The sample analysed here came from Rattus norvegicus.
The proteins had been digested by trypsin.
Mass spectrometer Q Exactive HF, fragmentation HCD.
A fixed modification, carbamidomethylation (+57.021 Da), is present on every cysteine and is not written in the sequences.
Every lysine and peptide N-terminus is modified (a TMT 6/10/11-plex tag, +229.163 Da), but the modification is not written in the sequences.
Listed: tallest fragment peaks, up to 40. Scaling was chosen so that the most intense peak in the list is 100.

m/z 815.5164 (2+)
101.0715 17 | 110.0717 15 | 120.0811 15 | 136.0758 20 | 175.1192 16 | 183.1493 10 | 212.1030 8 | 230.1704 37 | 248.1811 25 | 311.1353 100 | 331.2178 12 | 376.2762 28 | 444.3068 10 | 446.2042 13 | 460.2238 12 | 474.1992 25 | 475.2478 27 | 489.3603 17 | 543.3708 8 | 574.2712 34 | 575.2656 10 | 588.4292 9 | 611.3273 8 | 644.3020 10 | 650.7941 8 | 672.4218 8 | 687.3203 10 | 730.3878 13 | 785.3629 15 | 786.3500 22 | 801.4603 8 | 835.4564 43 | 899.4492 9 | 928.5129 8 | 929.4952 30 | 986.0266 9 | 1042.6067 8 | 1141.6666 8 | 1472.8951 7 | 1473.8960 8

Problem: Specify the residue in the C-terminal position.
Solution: Lysine, written K.

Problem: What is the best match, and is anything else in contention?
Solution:
#1 TIVEEQLVLK | 99%

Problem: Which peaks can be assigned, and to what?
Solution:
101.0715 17 imm. Q | 110.0717 15 unassigned | 120.0811 15 unassigned | 136.0758 20 unassigned | 175.1192 16 unassigned | 183.1493 10 unassigned | 212.1030 8 unassigned | 230.1704 37 intact tag | 248.1811 25 unassigned | 311.1353 100 unassigned | 331.2178 12 b1 | 376.2762 28 y1 | 444.3068 10 b2 | 446.2042 13 unassigned | 460.2238 12 unassigned | 474.1992 25 unassigned | 475.2478 27 unassigned | 489.3603 17 y2 | 543.3708 8 b3 | 574.2712 34 unassigned | 575.2656 10 unassigned | 588.4292 9 y3 | 611.3273 8 unassigned | 644.3020 10 unassigned | 650.7941 8 unassigned | 672.4218 8 b4 | 687.3203 10 unassigned | 730.3878 13 unassigned | 785.3629 15 unassigned | 786.3500 22 unassigned | 801.4603 8 b5 | 835.4564 43 unassigned | 899.4492 9 unassigned | 928.5129 8 unassigned | 929.4952 30 unassigned | 986.0266 9 unassigned | 1042.6067 8 b7 | 1141.6666 8 b8 | 1472.8951 7 unassigned | 1473.8960 8 unassigned

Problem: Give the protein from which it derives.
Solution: Complex I assembly factor ACAD9, mitochondrial (Acad9, B1WC61), residues 526 to 535; the same sequence is also encoded elsewhere (other genes: 1).

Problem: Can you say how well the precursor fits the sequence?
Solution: The m/z should be 815.5132 in theory, so the error is +3.9 ppm.